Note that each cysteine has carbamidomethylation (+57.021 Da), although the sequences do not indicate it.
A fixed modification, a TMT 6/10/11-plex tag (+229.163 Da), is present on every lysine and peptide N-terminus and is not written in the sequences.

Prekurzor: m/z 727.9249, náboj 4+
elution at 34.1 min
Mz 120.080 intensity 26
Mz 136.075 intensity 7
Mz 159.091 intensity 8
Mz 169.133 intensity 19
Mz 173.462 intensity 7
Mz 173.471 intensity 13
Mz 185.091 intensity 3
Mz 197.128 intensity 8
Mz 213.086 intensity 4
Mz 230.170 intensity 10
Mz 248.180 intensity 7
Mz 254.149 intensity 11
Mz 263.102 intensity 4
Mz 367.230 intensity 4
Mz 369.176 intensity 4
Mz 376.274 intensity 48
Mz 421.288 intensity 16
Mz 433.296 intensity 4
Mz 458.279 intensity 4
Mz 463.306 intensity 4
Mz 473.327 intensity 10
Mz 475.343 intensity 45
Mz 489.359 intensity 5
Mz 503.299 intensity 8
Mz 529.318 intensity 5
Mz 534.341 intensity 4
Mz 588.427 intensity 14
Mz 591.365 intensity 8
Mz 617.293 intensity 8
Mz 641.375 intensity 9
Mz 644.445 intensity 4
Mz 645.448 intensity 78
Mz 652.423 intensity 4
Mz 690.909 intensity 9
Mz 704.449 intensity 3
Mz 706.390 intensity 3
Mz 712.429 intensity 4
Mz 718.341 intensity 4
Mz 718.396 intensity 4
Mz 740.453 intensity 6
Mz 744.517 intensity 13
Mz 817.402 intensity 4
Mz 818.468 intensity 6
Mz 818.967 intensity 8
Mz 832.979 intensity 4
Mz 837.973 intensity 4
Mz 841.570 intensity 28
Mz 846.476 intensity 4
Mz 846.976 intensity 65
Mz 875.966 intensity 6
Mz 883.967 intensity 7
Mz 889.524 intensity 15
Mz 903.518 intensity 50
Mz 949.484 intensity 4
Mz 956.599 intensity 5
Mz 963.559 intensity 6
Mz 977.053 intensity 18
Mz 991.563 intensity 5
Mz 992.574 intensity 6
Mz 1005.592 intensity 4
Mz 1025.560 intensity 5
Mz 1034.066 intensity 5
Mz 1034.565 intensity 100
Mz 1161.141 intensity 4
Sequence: DLASLLGRPEVAPSGLFDPVGLVK
Certainty: 0.99
Theoretical neutral mass: 2907.6839 Da | Bonds covered: 14 of 23 | Neutral mass: 2907.670 Da
Ion assignments:
120.080  imm(F)
169.133  internal-PV-CO
185.091  internal-PS
197.128  internal-PV
213.086  internal-DP
230.170  tag ion
254.149  internal-PVG
263.102  internal-FD
367.230  internal-PVGL
369.176  internal-DPVG
376.274  y1
421.288  y6 2+
458.279  b2
475.343  y2
529.318  b3
588.427  y3
617.293  internal-PSGLFD
641.375  b10 2+
645.448  y4
690.909  b11 2+
744.517  y5
818.468  b14 2+
818.967  b14 2+ 13C
837.973  b15-H2O 2+
841.570  y6
846.976  b15 2+
903.518  b16 2+
956.599  y7
977.053  b17 2+
1025.560  b18-H2O 2+
1034.565  b18 2+
1161.141  b21 2+

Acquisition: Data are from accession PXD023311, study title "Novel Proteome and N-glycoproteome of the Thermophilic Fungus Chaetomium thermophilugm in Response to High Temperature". The sample under study is from Thermochaetoides thermophila. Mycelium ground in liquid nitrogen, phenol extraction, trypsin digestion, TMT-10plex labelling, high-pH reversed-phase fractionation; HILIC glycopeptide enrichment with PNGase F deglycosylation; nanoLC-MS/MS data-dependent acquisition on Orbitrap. Sample details: strain: CGMCC 3.17990; material: mycelium; medium: CCM medium; time: 3 days growth; temperature: 30, 50 and 55 °C mixed in one TMT set; fraction: 3. Digest: trypsin. MS/MS on Q Exactive Plus, fragmentation by HCD.